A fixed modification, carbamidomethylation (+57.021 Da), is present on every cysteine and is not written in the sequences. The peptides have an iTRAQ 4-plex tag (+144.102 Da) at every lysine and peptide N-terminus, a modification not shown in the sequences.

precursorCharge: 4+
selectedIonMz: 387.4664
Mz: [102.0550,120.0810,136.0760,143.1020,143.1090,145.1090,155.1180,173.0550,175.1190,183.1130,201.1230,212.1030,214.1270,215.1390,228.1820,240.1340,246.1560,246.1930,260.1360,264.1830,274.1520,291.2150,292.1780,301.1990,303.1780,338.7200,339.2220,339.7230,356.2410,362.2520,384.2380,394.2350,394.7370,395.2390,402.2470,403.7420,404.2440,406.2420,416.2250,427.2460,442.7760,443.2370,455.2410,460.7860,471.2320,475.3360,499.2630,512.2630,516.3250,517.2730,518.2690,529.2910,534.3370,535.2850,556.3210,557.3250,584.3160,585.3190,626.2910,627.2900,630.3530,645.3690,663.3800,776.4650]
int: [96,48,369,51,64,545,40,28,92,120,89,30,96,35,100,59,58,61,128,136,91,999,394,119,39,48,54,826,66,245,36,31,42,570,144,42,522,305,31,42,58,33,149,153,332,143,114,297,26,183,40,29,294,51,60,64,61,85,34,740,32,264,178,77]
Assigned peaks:
mz,ion
102.0550,Imm-E
120.0810,Imm-F
136.0760,Imm-Y
145.1090,tag ion
173.0550,GD internal
264.1830,a1
291.2150,y1
292.1780,b1
339.7230,y3++
384.2380,EK-H2O internal
395.2390,y4-H2O++
402.2470,EK internal
404.2440,y4++
406.2420,y2
427.2460,a2
455.2410,b2
460.7860,y5++
499.2630,EKD-H2O internal
512.2630,b3
517.2730,EKD internal
627.2900,b4
Call: FYGDLEKDK
Chance of being right: 99%
Formula: C63[13C]9H111N14[15N]3O20 | Calculated monoisotopic mass: 1545.8404 Da | Precursor mass error: -2.5 ppm | Share of listed intensity explained: 64% | Backbone bonds with an ion: 8 of 8 | Protein: Calreticulin (Calr, P14211) | Protein positions: 56-64 | Residues whose order the peaks leave open: none

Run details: The sample under study is from Mus musculus. Sample details: material: sperm; itraq mix: Cmtm4 knockout and wild type. The protease here was trypsin. For these measurements the instrument was Q Exactive.